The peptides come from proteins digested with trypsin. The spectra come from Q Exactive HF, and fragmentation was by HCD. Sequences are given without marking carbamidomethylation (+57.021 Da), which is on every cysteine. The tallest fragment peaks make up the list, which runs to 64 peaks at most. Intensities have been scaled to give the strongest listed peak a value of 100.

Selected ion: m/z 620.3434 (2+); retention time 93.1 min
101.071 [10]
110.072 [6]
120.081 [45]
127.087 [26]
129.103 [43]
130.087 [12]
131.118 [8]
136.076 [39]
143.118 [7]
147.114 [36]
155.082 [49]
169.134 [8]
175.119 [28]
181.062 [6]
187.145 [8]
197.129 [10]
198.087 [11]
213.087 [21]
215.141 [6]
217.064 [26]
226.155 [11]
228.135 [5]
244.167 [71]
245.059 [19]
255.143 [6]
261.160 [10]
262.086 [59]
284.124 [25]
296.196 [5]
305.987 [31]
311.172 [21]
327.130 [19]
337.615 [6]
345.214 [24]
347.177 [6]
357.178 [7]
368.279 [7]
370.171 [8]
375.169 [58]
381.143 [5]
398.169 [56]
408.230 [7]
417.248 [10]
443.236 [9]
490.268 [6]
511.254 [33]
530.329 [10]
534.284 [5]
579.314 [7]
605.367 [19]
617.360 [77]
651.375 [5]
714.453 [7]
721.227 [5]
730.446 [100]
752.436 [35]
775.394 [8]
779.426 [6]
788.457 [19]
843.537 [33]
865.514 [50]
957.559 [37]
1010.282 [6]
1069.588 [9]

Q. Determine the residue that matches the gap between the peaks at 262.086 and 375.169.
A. The step is 113.083; leucine or isoleucine (L/I) has residue mass 113.084 and matches it.

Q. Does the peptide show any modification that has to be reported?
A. Yes, oxidation on M1.

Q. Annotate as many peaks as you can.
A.
147.11 → y1
244.17 → y2
345.21 → y3
605.37 → y5
752.44 → y6
865.51 → y7
262.09 → b2
375.17 → b3
129.10 → y1-18
130.09 → y1-17
226.16 → y2-18
198.09 → b2-64
245.06 → b2-17
311.17 → b3-64
347.18 → a3
408.23 → internal LFF
120.08 → Imm-F

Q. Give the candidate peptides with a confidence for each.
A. M(ox)NILFFLTPK
Reliability: almost certain
Also possible: none